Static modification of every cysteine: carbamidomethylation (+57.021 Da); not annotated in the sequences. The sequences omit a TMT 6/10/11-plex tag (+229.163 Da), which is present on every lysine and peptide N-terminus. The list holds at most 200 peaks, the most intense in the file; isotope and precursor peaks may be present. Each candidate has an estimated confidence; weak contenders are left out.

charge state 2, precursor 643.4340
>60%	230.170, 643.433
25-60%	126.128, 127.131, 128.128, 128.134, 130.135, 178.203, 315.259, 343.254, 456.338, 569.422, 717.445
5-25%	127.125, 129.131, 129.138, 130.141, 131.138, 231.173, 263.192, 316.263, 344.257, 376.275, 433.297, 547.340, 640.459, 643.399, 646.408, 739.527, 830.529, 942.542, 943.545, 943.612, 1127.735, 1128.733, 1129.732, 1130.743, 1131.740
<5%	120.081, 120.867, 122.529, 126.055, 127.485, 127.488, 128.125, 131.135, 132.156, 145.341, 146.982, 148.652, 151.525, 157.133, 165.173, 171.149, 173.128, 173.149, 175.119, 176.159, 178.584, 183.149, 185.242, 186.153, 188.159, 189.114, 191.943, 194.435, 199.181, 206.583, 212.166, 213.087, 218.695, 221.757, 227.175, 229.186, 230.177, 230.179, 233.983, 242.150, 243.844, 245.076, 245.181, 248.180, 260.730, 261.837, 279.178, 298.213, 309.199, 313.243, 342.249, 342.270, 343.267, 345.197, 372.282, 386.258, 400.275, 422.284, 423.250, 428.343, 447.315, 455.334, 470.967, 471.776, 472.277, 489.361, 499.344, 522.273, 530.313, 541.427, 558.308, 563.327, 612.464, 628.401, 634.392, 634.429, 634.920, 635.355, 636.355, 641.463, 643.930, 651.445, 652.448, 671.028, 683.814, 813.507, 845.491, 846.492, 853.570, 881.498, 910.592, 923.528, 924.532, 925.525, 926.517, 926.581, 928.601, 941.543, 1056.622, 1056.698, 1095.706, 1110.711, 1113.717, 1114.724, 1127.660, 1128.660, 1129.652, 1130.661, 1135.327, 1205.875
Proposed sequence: ILLAVNGK (prob. 0.50); or IILAVNGK (prob. 0.50)
Leucine and isoleucine cannot be told apart here.
Fragment ions under the best match:
tag reporter: 126.128
tag reporter: 127.125
tag reporter: 127.131
tag reporter: 128.125
tag reporter: 128.128
tag reporter: 128.134
tag reporter: 129.131
tag reporter: 129.138
tag reporter: 130.135
tag reporter: 130.141
tag reporter: 131.135
tag reporter: 131.138
internal LL-CO: 199.181
internal LL: 227.175
tag ion: 230.170
tag ion iso1: 231.173
internal LLA: 298.213
a1: 315.259
a1 iso1: 316.263
b1: 343.254
b1 iso1: 344.257
y1: 376.275
a2: 428.343
y2: 433.297
b2: 456.338
y3-NH3: 530.313
a3: 541.427
y3: 547.340
b3: 569.422
a4: 612.464
y4-H2O: 628.401
precursor-H2O^2: 634.429
precursor-NH3^2: 634.920
b4: 640.459
b4 iso1: 641.463
precursor^2: 643.433
precursor^2 iso1: 643.930
y4: 646.408
y5: 717.445
b5: 739.527
y6-NH3: 813.507
y6: 830.529
b6: 853.570
b7: 910.592
y7-NH3: 926.581
y7: 943.612

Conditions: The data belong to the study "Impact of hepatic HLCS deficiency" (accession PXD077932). The sample was obtained from Mus musculus. Conditions of this sample: run type: fraction series; material: liver; genotype: Hlcs floxed; time: 24 h fasted; tmt mix: eGFP-injected control and iCre-injected Hlcs liver knockout; fraction: 24. Digestion enzyme: trypsin. Fragmentation by HCD; spectra measured on Orbitrap Fusion Lumos.